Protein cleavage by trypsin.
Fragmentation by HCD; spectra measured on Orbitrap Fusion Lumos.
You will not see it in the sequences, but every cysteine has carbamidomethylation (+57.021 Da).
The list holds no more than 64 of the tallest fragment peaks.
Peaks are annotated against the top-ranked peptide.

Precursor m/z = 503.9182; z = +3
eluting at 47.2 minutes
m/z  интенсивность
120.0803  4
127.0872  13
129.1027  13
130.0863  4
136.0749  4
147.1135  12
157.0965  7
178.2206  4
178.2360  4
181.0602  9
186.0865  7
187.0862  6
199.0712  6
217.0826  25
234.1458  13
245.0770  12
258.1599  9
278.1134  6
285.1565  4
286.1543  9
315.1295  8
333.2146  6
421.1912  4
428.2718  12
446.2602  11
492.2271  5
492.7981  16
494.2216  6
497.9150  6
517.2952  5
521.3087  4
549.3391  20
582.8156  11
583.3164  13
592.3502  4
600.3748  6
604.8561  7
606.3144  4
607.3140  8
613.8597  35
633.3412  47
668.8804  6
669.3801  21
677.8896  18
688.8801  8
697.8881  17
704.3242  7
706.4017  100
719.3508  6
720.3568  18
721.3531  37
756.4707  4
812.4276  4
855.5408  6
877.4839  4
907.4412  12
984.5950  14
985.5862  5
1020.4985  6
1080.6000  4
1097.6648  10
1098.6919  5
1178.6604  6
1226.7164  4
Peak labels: imm(F) = 120.0803 | y1-H2O = 129.1027 | y1-NH3 = 130.0863 | y1 = 147.1135 | a2 = 217.0826 | b2 = 245.0770 | prec-H2O³⁺ = 497.9150 | y9²⁺ = 517.2952 | y4 = 521.3087 | y10²⁺ = 582.8156 | y10²⁺+i = 583.3164 | y5 = 592.3502 | y11²⁺ = 633.3412 | y8 = 877.4839
Plausible peptides: {"DETMRPSTAFQVK": "99%"}
Modifications: none
Formula: C64H104N18O22S
Monoisotopic mass: 1508.7293 Da
Precursor error: +2.3 ppm
Bond coverage: 7 of 12
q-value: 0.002
Residues whose order the peaks leave open: D1-E2, P6-T8, F10-V12
Looks chimeric with: VGQEIEVRPGIVSK, 3+, precursor 504.29. Ions: b2 = 157.0965 | y2 = 234.1458 | b3 = 285.1565 | y3 = 333.2146 | y6 = 600.3748 | y7 = 756.4707 | y8 = 855.5408 | b11 = 1178.6604 | y11 = 1226.7164